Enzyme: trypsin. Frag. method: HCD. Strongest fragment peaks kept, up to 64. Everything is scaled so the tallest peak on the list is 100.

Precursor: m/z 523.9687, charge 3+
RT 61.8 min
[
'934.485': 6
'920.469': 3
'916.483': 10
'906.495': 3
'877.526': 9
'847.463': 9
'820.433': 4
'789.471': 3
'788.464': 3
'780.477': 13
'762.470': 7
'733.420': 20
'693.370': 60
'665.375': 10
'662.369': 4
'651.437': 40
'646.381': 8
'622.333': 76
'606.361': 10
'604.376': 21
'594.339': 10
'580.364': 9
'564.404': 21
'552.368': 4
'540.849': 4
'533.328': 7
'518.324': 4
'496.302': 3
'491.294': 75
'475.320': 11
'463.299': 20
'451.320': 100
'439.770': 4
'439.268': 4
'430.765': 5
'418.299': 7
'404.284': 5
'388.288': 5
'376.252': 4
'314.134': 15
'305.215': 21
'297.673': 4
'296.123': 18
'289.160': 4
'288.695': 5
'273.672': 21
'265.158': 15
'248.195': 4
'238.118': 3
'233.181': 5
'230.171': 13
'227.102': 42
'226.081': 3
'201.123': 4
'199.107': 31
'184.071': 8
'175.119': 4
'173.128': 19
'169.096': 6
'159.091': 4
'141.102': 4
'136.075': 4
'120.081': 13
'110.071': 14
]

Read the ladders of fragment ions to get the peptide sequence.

The precursor's neutral mass is 1568.884 Da, given m/z 523.9687 and charge 3+.

y ladder, starting at 19.018 for water plus a proton, read from the C-terminus:
y1 451.320: +432.302 = K(+304.21)
y2 564.404: +113.084 = L/I
y3 651.437: +87.033 = S
y4 780.477: +129.040 = E
y5 877.526: +97.049 = P
How far from the last y ion to MH+? 692.37 = a gap that this step does not resolve

The b series goes from the N-terminus, and its starting value is a proton (1.007):
b1 491.294: +490.287 = W with the terminal +304.21
b2 622.333: +131.039 = M
b3 693.370: +71.037 = A

Sequence matched: [+304.2071]-WMAPESLK[+304.2071] (theoretical mass 1568.888 Da). The steps do not tell L from I, so the letters chosen there are not shown by the ladders.

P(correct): 0.99
Peak labels: 451.320 [y_1+] | 622.333 [b_2+] | 491.294 [b_1+] | 693.370 [b_3+] | 227.102 [int(PE)] | 651.437 [y_3+] | 199.107 [int(PE-CO)] | 305.215 [whole tag] | 564.404 [y_2+] | 463.299 [a_1+] | 173.128 [int(SL-CO)] | 296.123 [int(PES-H2O)] | 314.134 [int(PES)] | 780.477 [y_4+] | 594.339 [a_2+] | 665.375 [a_3+] | 877.526 [y_5+] | 762.470 [y_4-H2O+] | 169.096 [int(AP)] | 439.770 [y_5++ M+1] | 439.268 [y_5++] | 159.091 [imm. W] | 141.102 [int(AP-CO)] | 201.123 [int(SL)]